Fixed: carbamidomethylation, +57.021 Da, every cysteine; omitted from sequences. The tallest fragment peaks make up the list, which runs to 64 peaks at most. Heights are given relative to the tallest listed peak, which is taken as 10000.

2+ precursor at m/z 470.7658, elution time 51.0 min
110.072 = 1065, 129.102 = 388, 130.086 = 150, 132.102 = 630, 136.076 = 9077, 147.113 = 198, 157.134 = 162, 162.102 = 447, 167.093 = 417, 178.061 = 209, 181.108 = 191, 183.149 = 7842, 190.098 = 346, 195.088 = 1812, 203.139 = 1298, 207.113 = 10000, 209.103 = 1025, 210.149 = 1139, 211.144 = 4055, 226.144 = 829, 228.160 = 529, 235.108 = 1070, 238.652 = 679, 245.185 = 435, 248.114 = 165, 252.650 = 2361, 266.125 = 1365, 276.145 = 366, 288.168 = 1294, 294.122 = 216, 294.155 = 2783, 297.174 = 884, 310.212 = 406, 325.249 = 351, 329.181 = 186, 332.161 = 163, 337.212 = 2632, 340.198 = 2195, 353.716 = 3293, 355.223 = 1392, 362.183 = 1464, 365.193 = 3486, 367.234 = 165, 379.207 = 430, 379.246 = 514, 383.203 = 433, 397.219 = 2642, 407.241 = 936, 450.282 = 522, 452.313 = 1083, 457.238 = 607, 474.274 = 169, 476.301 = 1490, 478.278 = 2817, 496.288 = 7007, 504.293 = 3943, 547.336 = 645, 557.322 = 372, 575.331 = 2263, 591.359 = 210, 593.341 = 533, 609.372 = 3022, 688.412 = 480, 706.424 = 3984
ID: AYPLVGHAL (99%)
PTMs: none
Molecular formula: C45H69N11O11
Calculated mass: 939.5178 Da
Mass error: -0.8 ppm
Explained intensity: 74%
Protein match: Cytochrome P450 4V2 (CYP4V2, Q6ZWL3)
Ion assignments: 132.102 is y1, 203.139 is y2, 340.198 is y3, 397.219 is y4, 496.288 is y5, 609.372 is y6, 706.424 is y7, 353.716 is y7++, 235.108 is b2, 332.161 is b3, 379.207 is y4-H2O, 207.113 is a2, 167.093 is internal-GH-CO, 181.108 is internal-HA-CO, 183.149 is internal-PL-CO, 195.088 is internal-GH, 209.103 is internal-HA, 211.144 is internal-PL, 266.125 is internal-GHA, 294.155 is internal-VGH, 310.212 is internal-PLV, 365.193 is internal-VGHA, 367.234 is internal-PLVG, 407.241 is internal-LVGH, 504.293 is internal-PLVGH, 575.331 is internal-PLVGHA, 110.072 is imm(H), 136.076 is imm(Y)

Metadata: Taxonomy: Homo sapiens. Fragmentation by HCD.